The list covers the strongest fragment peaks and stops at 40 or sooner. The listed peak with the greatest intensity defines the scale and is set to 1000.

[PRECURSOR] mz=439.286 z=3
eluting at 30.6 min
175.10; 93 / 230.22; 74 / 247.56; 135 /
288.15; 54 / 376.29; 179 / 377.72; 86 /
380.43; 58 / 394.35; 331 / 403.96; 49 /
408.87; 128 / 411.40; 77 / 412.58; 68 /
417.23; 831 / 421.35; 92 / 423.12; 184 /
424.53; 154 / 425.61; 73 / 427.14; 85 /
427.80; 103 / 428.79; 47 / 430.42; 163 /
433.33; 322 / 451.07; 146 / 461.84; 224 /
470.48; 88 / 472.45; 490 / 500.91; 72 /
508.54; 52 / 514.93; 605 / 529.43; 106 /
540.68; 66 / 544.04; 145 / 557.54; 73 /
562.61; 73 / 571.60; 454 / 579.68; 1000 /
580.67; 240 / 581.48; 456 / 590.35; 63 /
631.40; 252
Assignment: (+229.16)-AK(+229.16)EIQLR
Confidence in the match: 0.95
Runners-up: -
Intensity explained: 27%
Cleavages seen: 5 of 6
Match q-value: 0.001
Protein match: Fibronectin type-III domain-containing protein 3A (FNDC3A, Q9Y2H6)
Protein positions: 676-682
Species: Homo sapiens
Measured neutral mass: 1314.836 Da
Order taken from the database: K2-E3
Assignments:
- y1, 175.10
- y2, 288.15
- y4, 529.43
- y6²⁺, 508.54
- b3²⁺, 394.35
- b4²⁺, 451.07
- b5²⁺, 514.93
- b6²⁺, 571.60
- prec-H2O³⁺, 433.33

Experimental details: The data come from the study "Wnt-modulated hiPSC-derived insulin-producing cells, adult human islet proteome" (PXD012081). The origin of the sample is Homo sapiens. The sample: run type: fraction series; material: hiPSC-derived pancreatic endocrine cells and adult pancreatic islets (mixed in TMT pool); extract: basic pH reversed-phase peptide fraction. Digestion: trypsin. Instrument: Orbitrap Fusion, CID. Fragment masses are of low resolution, good to about 0.5 m/z.